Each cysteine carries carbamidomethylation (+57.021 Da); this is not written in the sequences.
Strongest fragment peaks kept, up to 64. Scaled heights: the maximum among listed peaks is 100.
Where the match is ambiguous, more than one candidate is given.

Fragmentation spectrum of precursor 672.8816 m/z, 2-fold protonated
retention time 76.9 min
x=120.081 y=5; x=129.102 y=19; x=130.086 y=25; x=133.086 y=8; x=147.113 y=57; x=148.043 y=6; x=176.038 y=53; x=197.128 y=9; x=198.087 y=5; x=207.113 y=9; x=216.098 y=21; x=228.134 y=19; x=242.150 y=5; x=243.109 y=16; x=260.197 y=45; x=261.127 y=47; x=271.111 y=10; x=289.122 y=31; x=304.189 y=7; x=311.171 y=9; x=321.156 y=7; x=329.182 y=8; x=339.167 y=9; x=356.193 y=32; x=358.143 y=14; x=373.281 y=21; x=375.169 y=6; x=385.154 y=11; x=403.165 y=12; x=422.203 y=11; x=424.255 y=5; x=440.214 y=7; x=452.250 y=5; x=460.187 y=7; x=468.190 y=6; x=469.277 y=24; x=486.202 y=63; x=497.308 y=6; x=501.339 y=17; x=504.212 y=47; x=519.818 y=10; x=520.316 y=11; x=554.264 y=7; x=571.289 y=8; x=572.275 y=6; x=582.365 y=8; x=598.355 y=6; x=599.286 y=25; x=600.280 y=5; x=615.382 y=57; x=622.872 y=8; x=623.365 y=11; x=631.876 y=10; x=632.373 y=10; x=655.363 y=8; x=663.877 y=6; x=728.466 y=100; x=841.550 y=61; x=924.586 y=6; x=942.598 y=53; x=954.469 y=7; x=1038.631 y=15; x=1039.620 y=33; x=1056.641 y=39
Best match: (+27.99)-M(+15.99)LNTLLNQILK
Confidence in the match: 90%
Theoretical neutral mass: 1343.7483 Da; Cleavages seen: 10 of 10; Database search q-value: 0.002; From protein: Cation or drug efflux system protein (slr0794, Q55935); Residues: 1-11; Neutral mass: 1343.749 Da; Stretches of unproven order: none
Annotated peaks: 129.102 y1-H2O, 130.086 y1-NH3, 147.113 y1, 148.043 a1, 176.038 b1, 198.087 NT-H2O internal, 216.098 NT internal, 228.134 LN internal, 242.150 QI internal, 243.109 NQ internal, 260.197 y2, 261.127 a2, 271.111 b2-H2O, 289.122 b2, 311.171 LNT-H2O internal, 329.182 LNT internal, 339.167 b3-CH4SO, 356.193 LNQ internal, 373.281 y3, 375.169 a3, 385.154 b3-H2O, 403.165 b3, 440.214 b4-CH4SO, 469.277 LLNQ internal, 486.202 b4-H2O, 501.339 y4, 504.212 b4, 519.818 y9-H2O(2+), 520.316 y9-NH3(2+), 598.355 y5-NH3, 599.286 b5-H2O, 615.382 y5, 663.877 precursor-H2O(2+), 728.466 y6, 841.550 y7, 924.586 y8-H2O, 942.598 y8, 954.469 b8-H2O, 1038.631 y9-H2O, 1039.620 y9-NH3, 1056.641 y9

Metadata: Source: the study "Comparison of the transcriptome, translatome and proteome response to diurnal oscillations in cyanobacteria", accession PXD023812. The sample comes from Synechocystis sp. PCC 6803 substr. GT-I. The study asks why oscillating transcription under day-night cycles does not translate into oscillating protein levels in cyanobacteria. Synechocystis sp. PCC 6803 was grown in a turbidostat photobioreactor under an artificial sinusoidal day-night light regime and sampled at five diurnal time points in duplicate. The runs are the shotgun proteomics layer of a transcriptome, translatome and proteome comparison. Digest: trypsin. Mass spectrometer Q Exactive HF, fragmentation HCD.